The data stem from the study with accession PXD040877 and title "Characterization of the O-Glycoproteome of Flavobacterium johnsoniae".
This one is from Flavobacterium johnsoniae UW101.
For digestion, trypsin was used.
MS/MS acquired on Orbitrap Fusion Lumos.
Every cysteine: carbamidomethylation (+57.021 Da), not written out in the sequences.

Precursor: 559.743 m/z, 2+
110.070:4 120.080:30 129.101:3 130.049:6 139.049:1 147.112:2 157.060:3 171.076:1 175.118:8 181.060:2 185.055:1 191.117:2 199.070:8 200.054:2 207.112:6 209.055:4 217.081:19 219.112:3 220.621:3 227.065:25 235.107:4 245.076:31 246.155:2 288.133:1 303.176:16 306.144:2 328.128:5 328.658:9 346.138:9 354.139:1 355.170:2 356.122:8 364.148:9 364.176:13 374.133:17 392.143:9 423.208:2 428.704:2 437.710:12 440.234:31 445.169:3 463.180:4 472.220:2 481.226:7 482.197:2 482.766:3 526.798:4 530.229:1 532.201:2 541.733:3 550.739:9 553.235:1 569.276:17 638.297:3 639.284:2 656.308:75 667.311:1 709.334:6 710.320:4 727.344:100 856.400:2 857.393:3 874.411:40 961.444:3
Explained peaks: 110.070 = immonium H | 120.080 = immonium F | 130.049 = a1+ | 175.118 = y1+ | 191.117 = FA-CO internal | 207.112 = SF-CO internal | 217.081 = a2+ | 219.112 = FA internal | 227.065 = b2-H2O+ | 235.107 = SF internal | 245.076 = b2+ | 246.155 = y2+ | 288.133 = SFA-H2O internal | 303.176 = y3+ | 306.144 = SFA internal | 328.658 = y6++ | 354.139 = SEH internal | 355.170 = y7-H2O++ | 364.148 = a3+ | 364.176 = y7++ | 374.133 = b3-H2O+ | 392.143 = b3+ | 423.208 = y4-NH3+ | 428.704 = y8-H2O++ | 437.710 = y8++ | 440.234 = y4+ | 445.169 = b4-H2O+ | 463.180 = b4+ | 472.220 = y9-H2O++ | 481.226 = y9++ | 532.201 = b5-H2O+ | 550.739 = p-H2O++ | 569.276 = y5+ | 638.297 = y6-H2O+ | 639.284 = y6-NH3+ | 656.308 = y6+ | 709.334 = y7-H2O+ | 710.320 = y7-NH3+ | 727.344 = y7+ | 856.400 = y8-H2O+ | 857.393 = y8-NH3+ | 874.411 = y8+ | 961.444 = y9+
Possible identities:
1. [+42.0106]-DSFASEHGAR | 0.85
Modifications: acetylation on the N-terminus; Formula: C46H67N15O18; Bond coverage: 9 of 9; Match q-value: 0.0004; From protein: ATP synthase gamma chain (atpG, A5FL19); Position in protein: 231-240; Residues the ladder does not order: none